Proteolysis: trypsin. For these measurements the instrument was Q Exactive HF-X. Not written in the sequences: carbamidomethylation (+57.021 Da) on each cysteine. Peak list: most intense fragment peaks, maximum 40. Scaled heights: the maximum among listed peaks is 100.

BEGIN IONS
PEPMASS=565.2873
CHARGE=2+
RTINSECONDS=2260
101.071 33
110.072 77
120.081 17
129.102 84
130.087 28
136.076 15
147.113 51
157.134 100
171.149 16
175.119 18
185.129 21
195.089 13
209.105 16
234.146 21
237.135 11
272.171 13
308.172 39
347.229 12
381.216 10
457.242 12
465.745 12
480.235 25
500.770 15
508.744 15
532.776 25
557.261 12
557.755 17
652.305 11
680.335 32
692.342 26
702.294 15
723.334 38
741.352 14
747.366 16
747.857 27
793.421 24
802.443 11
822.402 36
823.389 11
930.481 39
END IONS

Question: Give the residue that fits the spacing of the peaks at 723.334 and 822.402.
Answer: The observed gap, 99.068, agrees with the residue mass of valine (V), 99.068.

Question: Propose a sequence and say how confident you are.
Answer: LGHVTCDSLK
Match confidence: confident

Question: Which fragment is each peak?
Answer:
  110.072 Imm-H
  129.102 y1-H2O+
  130.087 y1-NH3+
  147.113 y1+
  308.172 b3+
  347.229 y3+
  480.235 y8++
  508.744 y9++
  723.334 y6+
  822.402 y7+

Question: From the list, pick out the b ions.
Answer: b3.

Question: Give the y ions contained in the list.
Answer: y1, y3, y6, y7, y8 and y9.